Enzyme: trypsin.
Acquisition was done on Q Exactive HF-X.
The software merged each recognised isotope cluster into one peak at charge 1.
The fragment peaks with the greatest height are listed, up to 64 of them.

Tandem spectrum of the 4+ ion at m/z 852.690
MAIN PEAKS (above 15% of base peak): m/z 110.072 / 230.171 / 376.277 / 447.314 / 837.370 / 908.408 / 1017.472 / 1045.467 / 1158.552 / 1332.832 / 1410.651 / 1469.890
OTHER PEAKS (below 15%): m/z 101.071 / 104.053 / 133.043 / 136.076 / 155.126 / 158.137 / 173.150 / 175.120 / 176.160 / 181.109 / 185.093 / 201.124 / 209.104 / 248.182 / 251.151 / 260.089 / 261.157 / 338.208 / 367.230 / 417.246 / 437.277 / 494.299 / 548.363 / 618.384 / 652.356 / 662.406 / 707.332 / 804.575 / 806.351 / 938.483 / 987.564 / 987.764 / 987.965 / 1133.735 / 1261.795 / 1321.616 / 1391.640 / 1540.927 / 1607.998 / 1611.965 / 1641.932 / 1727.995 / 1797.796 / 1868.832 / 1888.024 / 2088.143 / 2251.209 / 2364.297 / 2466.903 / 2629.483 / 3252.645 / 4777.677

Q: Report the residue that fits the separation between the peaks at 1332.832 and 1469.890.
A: The step is 137.058; histidine (H) has residue mass 137.059 and matches it.

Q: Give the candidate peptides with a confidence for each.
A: (+229.16)-SEMEMAHLYSLC(+57.02)DAAHAQTEVAK(+229.16)K(+229.16), probability 98%

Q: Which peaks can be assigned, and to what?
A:
* 110.072 = imm H
* 908.408 = b6
* 230.171 = tag ion
* 1045.467 = b7
* 376.277 = y1
* 1469.890 = y9
* 837.370 = b5
* 1332.832 = y8
* 1158.552 = b8
* 1017.472 = a7
* 133.043 = imm C(cam)
* 1611.965 = y11
* 1321.616 = b9
* 1540.927 = y10
* 209.104 = int(AH)
* 1133.735 = y6
* 804.575 = y3
* 136.076 = imm Y
* 201.124 = int(SL)
* 181.109 = int(AH-CO)
* 1261.795 = y7
* 104.053 = imm M
* 251.151 = int(HL)
* 101.071 = imm Q

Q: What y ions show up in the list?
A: y1, y3, y6, y7, y8, y9, y10 and y11.

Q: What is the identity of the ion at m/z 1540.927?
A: m/z 1540.927, ion y10, the last 10 residues (AHAQTEVAKK), charge 1+.